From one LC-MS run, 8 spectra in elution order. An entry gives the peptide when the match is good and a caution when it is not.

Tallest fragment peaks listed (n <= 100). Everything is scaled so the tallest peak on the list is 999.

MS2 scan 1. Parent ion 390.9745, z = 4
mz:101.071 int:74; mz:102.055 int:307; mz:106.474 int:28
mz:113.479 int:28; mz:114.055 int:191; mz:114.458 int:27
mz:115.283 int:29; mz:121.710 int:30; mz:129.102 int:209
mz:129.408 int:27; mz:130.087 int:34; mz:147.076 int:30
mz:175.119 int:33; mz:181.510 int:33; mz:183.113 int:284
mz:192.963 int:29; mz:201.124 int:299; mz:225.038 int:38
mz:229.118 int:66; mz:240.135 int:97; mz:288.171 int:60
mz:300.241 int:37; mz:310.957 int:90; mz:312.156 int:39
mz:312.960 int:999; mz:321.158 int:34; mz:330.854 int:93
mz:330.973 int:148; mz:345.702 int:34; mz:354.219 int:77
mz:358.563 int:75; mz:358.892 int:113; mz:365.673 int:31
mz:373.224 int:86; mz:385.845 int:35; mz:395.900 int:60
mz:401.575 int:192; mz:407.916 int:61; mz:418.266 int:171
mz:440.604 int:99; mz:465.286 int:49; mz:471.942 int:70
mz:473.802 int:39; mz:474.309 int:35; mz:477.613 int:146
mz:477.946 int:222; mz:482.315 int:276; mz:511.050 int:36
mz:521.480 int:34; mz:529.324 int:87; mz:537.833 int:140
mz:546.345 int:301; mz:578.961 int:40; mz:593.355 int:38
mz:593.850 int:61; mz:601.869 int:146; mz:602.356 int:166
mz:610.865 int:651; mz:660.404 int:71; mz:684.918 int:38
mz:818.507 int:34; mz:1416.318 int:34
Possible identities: unidentified

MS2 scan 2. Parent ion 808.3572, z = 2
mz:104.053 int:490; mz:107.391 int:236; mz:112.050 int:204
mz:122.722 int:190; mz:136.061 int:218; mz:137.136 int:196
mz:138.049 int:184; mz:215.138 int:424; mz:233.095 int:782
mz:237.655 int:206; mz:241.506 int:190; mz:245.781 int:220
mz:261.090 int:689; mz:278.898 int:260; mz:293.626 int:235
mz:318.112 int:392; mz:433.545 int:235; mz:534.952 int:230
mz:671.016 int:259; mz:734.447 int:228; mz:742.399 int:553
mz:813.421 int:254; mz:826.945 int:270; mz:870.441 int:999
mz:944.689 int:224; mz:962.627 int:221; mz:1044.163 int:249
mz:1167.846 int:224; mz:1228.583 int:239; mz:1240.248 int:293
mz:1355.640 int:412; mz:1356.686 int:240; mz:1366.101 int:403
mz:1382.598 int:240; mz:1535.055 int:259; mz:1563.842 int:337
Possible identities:
1. MEGADNQGAGEQGRPV	90%
Share of listed intensity explained: 39%
Protein match: Y-box-binding protein 1 (YBX1, P67809)
Peaks accounted for: 104.053: immonium M | 215.138: y2+ | 233.095: a2+ | 261.090: b2+ | 318.112: b3+ | 813.421: y8+ | 870.441: y9+ | 1355.640: y14+

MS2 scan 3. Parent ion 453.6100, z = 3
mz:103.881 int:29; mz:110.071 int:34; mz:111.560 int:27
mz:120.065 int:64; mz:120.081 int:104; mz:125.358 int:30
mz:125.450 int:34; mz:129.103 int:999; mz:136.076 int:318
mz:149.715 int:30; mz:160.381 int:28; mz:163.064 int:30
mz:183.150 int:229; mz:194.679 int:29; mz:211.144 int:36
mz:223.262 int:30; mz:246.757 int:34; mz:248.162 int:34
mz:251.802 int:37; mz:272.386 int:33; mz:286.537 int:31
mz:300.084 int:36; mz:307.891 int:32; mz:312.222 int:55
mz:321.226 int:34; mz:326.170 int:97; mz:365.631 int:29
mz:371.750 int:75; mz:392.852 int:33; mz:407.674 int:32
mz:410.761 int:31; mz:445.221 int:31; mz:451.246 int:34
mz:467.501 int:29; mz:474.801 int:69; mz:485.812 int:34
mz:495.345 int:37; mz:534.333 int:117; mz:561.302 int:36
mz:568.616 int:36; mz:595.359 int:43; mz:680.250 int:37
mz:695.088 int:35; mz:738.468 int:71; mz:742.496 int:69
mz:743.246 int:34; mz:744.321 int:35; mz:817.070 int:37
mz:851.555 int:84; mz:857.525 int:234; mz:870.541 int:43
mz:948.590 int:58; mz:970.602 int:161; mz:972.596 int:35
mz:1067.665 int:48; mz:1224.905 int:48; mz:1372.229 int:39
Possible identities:
1. KKFSRPLLPATT	90%
2. YKPLDLRPKKT	5%
Share of listed intensity explained: 48%
Protein match: PH and SEC7 domain-containing protein 3 (PSD3, Q9NYI0)
Peaks accounted for, assuming the first: 120.065: y1+ | 120.081: immonium F | 129.103: b2++ | 183.150: internal-PL-CO | 211.144: internal-PL | 485.812: b8++ | 534.333: b9++ | 857.525: b7+ | 970.602: b8+ | 1067.665: b9+

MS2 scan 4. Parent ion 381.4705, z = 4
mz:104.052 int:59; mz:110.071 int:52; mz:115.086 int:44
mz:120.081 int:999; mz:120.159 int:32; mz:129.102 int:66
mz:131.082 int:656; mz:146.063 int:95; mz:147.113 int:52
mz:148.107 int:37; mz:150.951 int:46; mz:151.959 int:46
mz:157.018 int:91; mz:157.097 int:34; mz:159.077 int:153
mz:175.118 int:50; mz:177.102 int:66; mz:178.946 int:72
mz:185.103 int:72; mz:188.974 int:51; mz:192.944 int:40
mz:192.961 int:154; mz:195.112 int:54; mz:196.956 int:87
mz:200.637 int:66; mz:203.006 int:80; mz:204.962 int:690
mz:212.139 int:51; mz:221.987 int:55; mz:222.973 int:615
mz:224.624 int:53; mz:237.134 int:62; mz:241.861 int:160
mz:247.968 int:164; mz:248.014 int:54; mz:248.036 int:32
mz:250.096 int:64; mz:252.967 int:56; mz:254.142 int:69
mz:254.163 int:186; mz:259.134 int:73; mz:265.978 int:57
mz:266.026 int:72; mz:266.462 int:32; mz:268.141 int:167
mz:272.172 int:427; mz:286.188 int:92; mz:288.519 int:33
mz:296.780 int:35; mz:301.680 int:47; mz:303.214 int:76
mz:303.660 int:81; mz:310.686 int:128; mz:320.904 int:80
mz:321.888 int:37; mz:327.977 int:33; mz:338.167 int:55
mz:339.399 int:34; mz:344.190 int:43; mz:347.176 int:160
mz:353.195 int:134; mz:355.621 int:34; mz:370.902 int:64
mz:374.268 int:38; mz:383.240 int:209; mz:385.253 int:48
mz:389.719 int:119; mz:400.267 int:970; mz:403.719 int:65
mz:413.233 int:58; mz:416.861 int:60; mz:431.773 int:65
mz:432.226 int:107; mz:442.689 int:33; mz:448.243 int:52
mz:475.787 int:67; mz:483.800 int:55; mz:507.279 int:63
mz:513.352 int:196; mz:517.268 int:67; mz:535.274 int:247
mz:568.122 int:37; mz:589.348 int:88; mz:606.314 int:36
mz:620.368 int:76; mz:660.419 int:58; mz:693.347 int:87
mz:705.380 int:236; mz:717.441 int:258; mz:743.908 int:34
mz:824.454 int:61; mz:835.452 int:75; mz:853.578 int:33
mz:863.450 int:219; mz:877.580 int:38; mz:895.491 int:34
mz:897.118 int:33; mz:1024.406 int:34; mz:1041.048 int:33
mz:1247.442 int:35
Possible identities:
1. SAPRHGSLGFLPRK	99%
Share of listed intensity explained: 46%
Protein match: Large ribosomal subunit protein uL3 (RPL3, P39023)
Peaks accounted for: 110.071: immonium H | 120.081: immonium F | 129.102: y1-H2O+ | 131.082: a2+ | 147.113: y1+ | 159.077: b2+ | 200.637: y3++ | 254.163: internal-PR | 286.188: y2-NH3+ | 303.214: y2+ | 303.660: b6++ | 338.167: b7-H2O++ | 347.176: b7++ | 383.240: y3-NH3+ | 400.267: y3+ | 403.719: b8++ | 432.226: b9++ | 448.243: internal-PRHG | 513.352: y4+ | 535.274: internal-PRHGS | 606.314: b6+ | 660.419: y5+ | 693.347: b7+ | 717.441: y6+ | 835.452: a9+ | 863.450: b9+

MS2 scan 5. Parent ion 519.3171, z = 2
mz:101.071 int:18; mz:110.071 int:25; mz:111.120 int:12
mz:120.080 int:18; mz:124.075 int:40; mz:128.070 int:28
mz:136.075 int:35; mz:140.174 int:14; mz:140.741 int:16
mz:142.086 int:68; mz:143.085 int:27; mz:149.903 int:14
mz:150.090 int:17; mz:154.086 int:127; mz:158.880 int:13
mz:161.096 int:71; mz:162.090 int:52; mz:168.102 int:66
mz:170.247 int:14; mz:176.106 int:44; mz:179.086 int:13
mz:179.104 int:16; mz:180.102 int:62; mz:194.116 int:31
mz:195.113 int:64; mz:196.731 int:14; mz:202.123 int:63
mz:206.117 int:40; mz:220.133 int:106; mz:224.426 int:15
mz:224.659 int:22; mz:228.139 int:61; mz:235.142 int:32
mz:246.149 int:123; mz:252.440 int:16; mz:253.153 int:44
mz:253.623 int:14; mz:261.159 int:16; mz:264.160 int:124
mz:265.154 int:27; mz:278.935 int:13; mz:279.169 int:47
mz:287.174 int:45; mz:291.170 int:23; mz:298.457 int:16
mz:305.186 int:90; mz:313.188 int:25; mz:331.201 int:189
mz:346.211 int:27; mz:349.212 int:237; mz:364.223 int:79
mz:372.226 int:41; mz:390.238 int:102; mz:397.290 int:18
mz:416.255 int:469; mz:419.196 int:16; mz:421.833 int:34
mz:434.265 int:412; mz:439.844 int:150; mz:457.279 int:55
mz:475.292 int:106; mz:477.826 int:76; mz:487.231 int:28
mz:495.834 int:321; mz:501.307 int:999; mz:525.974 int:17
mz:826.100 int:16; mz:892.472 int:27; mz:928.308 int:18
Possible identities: unknown

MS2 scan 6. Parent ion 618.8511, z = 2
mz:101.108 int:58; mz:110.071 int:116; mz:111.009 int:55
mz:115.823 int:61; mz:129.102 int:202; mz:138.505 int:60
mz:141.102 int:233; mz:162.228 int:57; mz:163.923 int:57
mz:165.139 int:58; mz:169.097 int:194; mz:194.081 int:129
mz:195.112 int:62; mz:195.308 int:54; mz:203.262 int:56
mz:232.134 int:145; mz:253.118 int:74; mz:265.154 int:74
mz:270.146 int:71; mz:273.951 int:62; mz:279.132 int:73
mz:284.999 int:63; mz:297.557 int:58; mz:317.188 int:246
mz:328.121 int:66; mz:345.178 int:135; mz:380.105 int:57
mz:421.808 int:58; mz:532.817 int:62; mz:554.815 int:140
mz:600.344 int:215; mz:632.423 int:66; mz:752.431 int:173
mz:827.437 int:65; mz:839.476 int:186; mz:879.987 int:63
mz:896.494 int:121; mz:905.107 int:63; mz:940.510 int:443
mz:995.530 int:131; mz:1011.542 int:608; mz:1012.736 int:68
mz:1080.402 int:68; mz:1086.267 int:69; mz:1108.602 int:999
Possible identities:
1. KPATSYVRTTI	99%
Share of listed intensity explained: 38%
Protein match: Large ribosomal subunit protein eL28 (RPL28, P46779)
Peaks accounted for: 101.108: a1+ | 270.146: internal-PAT | 752.431: y6+ | 940.510: y8+ | 1011.542: y9+ | 1108.602: y10+

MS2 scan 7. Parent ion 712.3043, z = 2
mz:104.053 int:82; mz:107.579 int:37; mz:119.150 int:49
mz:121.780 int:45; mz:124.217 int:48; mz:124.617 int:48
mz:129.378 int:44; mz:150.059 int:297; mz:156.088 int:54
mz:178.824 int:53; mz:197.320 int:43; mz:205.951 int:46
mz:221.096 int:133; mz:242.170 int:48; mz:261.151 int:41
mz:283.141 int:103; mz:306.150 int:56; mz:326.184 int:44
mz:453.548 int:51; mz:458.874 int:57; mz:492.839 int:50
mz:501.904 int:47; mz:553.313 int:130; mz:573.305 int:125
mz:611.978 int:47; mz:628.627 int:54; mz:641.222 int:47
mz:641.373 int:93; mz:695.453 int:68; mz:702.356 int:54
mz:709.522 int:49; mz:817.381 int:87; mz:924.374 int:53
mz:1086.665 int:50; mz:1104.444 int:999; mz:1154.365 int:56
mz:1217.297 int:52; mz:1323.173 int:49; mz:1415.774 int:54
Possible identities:
1. SSRLEEDDGDVAM	90%
Share of listed intensity explained: 49%
Protein match: Nuclear RNA export factor 1 (NXF1, Q9UBU9)
Peaks accounted for: 104.053: immonium M | 150.059: y1+ | 221.096: y2+ | 573.305: b5+ | 817.381: b7+ | 1104.444: b10+

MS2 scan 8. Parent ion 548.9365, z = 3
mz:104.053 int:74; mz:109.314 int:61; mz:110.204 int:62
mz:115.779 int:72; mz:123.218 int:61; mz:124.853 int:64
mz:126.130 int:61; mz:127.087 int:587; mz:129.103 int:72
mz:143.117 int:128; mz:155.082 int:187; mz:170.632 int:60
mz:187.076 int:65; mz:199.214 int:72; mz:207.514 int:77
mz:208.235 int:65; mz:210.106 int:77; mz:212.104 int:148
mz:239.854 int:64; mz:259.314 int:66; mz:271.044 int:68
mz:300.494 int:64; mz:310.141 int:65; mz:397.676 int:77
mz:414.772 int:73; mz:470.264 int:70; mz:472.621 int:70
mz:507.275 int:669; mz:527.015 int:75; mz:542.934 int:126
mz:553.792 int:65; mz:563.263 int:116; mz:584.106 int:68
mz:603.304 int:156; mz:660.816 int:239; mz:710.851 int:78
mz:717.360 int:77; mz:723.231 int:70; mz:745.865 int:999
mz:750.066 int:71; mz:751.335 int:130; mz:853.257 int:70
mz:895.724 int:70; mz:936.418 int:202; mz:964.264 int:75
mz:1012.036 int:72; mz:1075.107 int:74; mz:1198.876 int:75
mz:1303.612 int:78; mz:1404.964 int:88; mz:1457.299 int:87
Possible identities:
1. GPGIDRLGGAGMERMGA	90%
Share of listed intensity explained: 48%
Protein match: Heterogeneous nuclear ribonucleoprotein M (HNRNPM, P52272)
Peaks accounted for: 104.053: immonium M | 127.087: a2+ | 155.082: b2+ | 212.104: b3+ | 542.934: p-H2O+++ | 563.263: y5+ | 603.304: y12++ | 660.816: y13++ | 717.360: y14++ | 745.865: y15++ | 751.335: y7+ | 936.418: y10+ | 1303.612: y13-NH3+

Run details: The sample comes from Homo sapiens. Sample details: material: peripheral blood mononuclear cells; clinical group: acute myeloid leukemia; extract: HLA-bound peptides (immunoprecipitation). These peptides were analyzed without prior protease digestion. Fragmentation mode: HCD.